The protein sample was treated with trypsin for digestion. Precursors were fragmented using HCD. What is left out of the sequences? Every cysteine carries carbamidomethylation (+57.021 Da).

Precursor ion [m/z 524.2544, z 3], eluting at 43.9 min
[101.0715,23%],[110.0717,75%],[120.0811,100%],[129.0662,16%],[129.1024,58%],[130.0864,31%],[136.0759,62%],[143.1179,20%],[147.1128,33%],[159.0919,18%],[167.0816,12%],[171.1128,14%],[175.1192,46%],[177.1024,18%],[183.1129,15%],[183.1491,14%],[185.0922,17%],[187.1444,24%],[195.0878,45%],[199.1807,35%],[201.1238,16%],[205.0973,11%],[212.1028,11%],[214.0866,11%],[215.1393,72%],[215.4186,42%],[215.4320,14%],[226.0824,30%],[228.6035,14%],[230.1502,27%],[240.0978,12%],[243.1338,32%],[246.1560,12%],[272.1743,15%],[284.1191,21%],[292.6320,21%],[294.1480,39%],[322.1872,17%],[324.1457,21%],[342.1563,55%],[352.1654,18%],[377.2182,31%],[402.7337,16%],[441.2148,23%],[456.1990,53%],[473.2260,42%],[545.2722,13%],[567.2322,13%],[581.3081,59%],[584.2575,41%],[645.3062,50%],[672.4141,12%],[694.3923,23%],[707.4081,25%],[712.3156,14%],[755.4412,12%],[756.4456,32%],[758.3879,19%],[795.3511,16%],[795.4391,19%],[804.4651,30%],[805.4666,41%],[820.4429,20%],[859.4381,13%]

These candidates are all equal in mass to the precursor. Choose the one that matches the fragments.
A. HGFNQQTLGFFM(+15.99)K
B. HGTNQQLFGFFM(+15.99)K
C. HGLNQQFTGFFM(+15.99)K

It's A: HGFNQQTLGFFM(+15.99)K. Matches among the b and y ions: 13 for A, 5 for B and 5 for C.

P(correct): 0.99
Peak identities: immonium Q (101.0715), immonium H (110.0717), immonium F (120.0811), y1-H2O+ (129.1024), y1-NH3+ (130.0864), y1+ (147.1128), b2+ (195.0878), b4++ (228.6035), y2-CH4SO+ (230.1502), b5-NH3++ (284.1191), b5++ (292.6320), y2+ (294.1480), b3-H2O+ (324.1457), b3+ (342.1563), int GFF (352.1654), y3-CH4SO+ (377.2182), y3+ (441.2148), b4+ (456.1990), b5-NH3+ (567.2322), y5-CH4SO+ (581.3081), b5+ (584.2575), y5+ (645.3062), y6-CH4SO+ (694.3923), b6+ (712.3156), y6+ (758.3879), b7-H2O+ (795.3511), y7-CH4SO+ (795.4391), y7+ (859.4381)